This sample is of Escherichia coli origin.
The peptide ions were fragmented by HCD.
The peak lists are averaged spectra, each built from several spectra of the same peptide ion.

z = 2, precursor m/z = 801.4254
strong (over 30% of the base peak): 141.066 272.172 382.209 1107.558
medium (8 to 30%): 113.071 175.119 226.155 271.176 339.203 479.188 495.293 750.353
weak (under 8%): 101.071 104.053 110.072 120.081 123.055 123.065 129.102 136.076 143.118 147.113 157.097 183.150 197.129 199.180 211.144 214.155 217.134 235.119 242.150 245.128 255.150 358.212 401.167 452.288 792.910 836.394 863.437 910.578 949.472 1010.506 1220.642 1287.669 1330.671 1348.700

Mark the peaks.
272.172 y2, 1107.558 y9, 382.209 b3, 141.066 b1, 750.353 y6, 226.155 a2, 113.071 a1, 175.119 y1, 479.188 PHED internal, 495.293 b4, 339.203 QLP internal, 120.081 imm. F, 1220.642 y10, 242.150 IQ internal, 245.128 PF internal, 214.155 IQ-CO internal, 183.150 LP-CO internal, 211.144 LP internal, 792.910 precursor-NH3^2, 358.212 LPF internal, 452.288 IQLP internal, 235.119 PH internal, 101.071 imm. Q, 1330.671 b11, 217.134 PF-CO internal, 1348.700 y11, 1010.506 y8, 110.072 imm. H, 863.437 y7

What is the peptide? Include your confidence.
[Carbamyl]-PIQLPFIPHEDPR - firm, 99%

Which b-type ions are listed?
b1, b3, b4 and b11.

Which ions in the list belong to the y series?
y1, y2, y6, y7, y8, y9, y10 and y11.

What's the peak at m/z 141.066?
Identity of m/z 141.066: b1 - the first residue (P), charge 1+.